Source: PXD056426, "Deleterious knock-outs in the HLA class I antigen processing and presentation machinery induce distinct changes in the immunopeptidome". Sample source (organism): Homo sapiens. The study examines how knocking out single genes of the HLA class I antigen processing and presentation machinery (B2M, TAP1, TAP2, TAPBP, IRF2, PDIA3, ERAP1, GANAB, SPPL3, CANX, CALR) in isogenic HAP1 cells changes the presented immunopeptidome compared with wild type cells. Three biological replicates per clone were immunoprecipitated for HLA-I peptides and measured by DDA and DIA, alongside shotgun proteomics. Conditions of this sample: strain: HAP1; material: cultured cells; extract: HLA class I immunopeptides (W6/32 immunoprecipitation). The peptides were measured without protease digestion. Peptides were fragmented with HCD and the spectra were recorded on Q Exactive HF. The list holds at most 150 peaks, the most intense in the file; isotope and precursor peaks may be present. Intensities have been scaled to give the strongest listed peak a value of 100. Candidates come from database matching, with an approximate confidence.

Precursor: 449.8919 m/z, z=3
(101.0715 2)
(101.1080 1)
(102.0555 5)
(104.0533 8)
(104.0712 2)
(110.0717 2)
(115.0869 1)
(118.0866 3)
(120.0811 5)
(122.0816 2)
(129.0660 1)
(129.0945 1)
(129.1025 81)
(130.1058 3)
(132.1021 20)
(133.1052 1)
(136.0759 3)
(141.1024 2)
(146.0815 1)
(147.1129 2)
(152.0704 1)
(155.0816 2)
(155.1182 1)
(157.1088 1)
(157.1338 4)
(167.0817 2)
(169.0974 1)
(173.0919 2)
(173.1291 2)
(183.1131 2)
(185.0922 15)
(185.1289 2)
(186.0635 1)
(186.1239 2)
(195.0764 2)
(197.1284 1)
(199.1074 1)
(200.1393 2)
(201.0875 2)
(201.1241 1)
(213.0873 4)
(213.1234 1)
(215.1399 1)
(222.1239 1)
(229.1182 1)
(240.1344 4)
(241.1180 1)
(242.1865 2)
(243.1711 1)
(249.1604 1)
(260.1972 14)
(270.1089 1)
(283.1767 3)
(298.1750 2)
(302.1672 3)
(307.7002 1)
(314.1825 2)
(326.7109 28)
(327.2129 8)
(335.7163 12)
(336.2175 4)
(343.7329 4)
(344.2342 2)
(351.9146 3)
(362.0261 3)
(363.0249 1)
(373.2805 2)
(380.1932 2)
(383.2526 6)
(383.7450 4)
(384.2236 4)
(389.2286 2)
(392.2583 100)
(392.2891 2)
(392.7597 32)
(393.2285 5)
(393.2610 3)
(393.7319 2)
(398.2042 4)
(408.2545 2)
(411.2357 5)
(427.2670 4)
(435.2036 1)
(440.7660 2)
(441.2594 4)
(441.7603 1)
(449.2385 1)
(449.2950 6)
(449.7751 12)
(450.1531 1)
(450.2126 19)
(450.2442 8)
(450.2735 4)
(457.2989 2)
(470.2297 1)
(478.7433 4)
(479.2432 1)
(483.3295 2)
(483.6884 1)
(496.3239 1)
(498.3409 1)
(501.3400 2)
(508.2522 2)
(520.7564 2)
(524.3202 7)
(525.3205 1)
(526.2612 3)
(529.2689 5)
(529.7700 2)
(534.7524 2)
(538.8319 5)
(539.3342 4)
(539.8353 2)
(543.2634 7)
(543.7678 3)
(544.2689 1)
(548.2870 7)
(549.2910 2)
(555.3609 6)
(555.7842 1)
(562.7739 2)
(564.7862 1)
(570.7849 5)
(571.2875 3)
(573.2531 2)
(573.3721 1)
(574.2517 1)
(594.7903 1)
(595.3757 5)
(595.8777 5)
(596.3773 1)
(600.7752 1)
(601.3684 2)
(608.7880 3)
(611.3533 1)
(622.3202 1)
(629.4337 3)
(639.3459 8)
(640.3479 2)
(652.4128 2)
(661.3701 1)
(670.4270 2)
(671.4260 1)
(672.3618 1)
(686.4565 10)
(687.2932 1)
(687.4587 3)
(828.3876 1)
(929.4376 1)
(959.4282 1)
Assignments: a1 101.1080 | imm E 102.0555 | imm M 104.0533 | y1 132.1021 | y1 iso1 133.1052 | b2-H2O 240.1344 | b2-NH3 241.1180 | b8-NH3++ 470.2297 | b8++ 478.7433 | b8++ iso1 479.2432 | b9-NH3++ 534.7524 | b9++ 543.2634 | b9++ iso1 543.7678 | b9++ iso2 544.2689 | y4 548.2870 | y4 iso1 549.2910 | b5 573.2531 | b5 iso1 574.2517 | b10++ 608.7880 | y5 661.3701 | b6 687.2932
Assignment: KEAEDNIREML
Probability correct: 90%
Formula: C55H94N16O21S | Calculated mass: 1346.6500 Da | Precursor mass error: +2.9 ppm | Backbone bonds with an ion: 6 of 10 | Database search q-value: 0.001 | Protein: Prefoldin subunit 1 (PFDN1, O60925) | Taxon: Homo sapiens | Measured neutral mass: 1346.654 Da | Order not shown by the fragments: K1-D5